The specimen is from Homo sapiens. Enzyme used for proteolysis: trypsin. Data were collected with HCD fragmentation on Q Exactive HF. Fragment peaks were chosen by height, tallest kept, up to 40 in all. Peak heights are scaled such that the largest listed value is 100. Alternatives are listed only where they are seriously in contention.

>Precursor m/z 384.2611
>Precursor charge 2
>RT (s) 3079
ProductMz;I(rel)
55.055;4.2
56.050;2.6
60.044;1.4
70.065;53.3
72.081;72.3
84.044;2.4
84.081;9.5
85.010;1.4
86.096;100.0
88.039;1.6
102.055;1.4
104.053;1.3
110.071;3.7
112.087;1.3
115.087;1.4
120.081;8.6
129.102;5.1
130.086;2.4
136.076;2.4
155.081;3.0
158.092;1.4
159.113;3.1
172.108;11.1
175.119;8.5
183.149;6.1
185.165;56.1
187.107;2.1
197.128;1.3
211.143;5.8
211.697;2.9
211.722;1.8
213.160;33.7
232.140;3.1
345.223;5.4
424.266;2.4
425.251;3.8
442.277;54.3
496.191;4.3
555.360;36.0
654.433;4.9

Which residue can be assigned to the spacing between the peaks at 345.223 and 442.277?
The step is 97.054; proline (P) has residue mass 97.053 and matches it.

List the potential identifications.
* LVLPLGR: firm

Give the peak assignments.
- 70.065: P immonium
- 72.081: V immonium
- 86.096: L/I immonium
- 112.087: R-NH3 immonium
- 158.092: y1-NH3
- 175.119: y1
- 183.149: int. LP-CO
- 185.165: a2
- 211.143: int. LP
- 213.160: b2
- 232.140: y2
- 345.223: y3
- 424.266: y4-H2O
- 425.251: y4-NH3
- 442.277: y4
- 555.360: y5
- 654.433: y6